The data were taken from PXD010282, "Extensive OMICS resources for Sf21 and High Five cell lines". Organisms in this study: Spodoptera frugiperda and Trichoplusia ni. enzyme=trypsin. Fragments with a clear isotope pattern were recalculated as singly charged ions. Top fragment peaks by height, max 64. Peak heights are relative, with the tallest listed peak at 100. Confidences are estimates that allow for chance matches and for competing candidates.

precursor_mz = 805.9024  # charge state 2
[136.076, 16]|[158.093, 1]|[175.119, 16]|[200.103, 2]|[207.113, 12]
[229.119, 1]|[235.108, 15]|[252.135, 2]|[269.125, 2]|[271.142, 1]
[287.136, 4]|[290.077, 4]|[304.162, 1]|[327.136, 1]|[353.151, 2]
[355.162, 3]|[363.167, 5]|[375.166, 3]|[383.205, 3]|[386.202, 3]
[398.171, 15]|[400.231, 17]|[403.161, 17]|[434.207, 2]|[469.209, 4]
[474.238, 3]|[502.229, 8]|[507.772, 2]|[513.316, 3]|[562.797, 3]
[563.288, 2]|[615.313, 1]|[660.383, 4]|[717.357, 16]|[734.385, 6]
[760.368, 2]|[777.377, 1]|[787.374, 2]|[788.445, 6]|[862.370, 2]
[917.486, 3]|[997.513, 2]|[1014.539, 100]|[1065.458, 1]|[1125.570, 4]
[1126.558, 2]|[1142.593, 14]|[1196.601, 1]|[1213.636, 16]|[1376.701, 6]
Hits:
  AYYAQPEQFLPQR: 99%
Modifications: none
Formula: C75H107N19O21
Calculated monoisotopic mass: 1609.7889 Da
Measured neutral mass: 1609.790 Da
Identified fragments:
[136.076, 16] "immonium Y"|[158.093, 1] "y1-NH3"|[175.119, 16] "y1"|[200.103, 2] "internal AQ"|[207.113, 12] "a2"
[229.119, 1] "?"|[235.108, 15] "b2"|[252.135, 2] "?"|[269.125, 2] "?"|[271.142, 1] "?"
[287.136, 4] "?"|[290.077, 4] "?"|[304.162, 1] "?"|[327.136, 1] "internal YY"|[353.151, 2] "?"
[355.162, 3] "internal QPE"|[363.167, 5] "internal YAQ"|[375.166, 3] "?"|[383.205, 3] "y3-NH3"|[386.202, 3] "?"
[398.171, 15] "b3"|[400.231, 17] "y3"|[403.161, 17] "?"|[434.207, 2] "?"|[469.209, 4] "b4"
[474.238, 3] "?"|[502.229, 8] "internal PEQF"|[507.772, 2] "y8++"|[513.316, 3] "y4"|[562.797, 3] "y9-H2O++"
[563.288, 2] "y9-NH3++"|[615.313, 1] "internal PEQFL"|[660.383, 4] "y5"|[717.357, 16] "?"|[734.385, 6] "?"
[760.368, 2] "?"|[777.377, 1] "?"|[787.374, 2] "?"|[788.445, 6] "y6"|[862.370, 2] "?"
[917.486, 3] "y7"|[997.513, 2] "y8-NH3"|[1014.539, 100] "y8"|[1065.458, 1] "?"|[1125.570, 4] "y9-NH3"
[1126.558, 2] "?"|[1142.593, 14] "y9"|[1196.601, 1] "y10-NH3"|[1213.636, 16] "y10"|[1376.701, 6] "y11"